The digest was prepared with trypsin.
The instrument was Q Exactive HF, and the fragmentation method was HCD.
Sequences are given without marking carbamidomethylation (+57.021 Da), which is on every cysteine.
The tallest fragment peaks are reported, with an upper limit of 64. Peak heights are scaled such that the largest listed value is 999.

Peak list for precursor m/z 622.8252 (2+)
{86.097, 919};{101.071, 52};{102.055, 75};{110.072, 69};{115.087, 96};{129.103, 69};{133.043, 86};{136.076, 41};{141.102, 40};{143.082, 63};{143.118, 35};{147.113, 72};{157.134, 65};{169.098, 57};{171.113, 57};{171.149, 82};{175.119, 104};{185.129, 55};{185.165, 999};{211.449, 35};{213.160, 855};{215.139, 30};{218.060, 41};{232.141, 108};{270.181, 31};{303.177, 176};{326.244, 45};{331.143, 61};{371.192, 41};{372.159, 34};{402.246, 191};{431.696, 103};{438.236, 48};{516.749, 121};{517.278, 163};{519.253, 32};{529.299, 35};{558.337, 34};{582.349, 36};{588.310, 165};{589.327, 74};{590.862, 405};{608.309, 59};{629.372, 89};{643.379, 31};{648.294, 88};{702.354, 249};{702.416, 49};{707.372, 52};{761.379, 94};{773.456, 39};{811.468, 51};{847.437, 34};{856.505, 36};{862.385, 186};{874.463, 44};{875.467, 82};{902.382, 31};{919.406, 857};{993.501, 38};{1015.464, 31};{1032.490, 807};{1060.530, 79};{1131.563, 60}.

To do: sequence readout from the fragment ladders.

The neutral mass is 1243.636 Da for the 2+ precursor at m/z 622.8252.

y ladder from the C-terminus, baseline water + proton = 19.018:
y1 175.119: +156.101 = R
y2 232.141: +57.022 = G
y3 303.177: +71.036 = A
y4 402.246: +99.069 = V
y5 517.278: +115.032 = D
y6 588.310: +71.032 = A
y7 702.354: +114.044 = N
y8 862.385: +160.031 = C(+57.02)
y9 919.406: +57.021 = G
y10 1032.490: +113.084 = L/I
y11 1131.563: +99.073 = V
Whole peptide (MH+) minus the last y ion: 113.08 = L/I

Take a proton (1.007) as the start and read the b series from the N-terminus:
b2 213.160: +212.153 = a gap that may be L/I + V (this step gives no order)
b3 326.244: +113.084 = L/I

The peptide IVLGCNADVAGR is the match, with a theoretical mass of 1243.634 Da. Caveat: nothing in these steps tells L from I.

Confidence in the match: 0.99
Annotation: y1 (175.119), y2 (232.141), y3 (303.177), y4 (402.246), y5 (517.278), y6 (588.310), y7 (702.354), y8 (862.385), y8++ (431.696), y9 (919.406), y10 (1032.490), y10++ (516.749), y11 (1131.563), b2 (213.160), b3 (326.244), y9-NH3 (902.382), y10-NH3 (1015.464), a2 (185.165), LG-CO internal (143.118), LG internal (171.113), GC internal (218.060), VLG internal (270.181), LGC internal (331.143), immonium L/I (86.097), immonium C(cam) (133.043)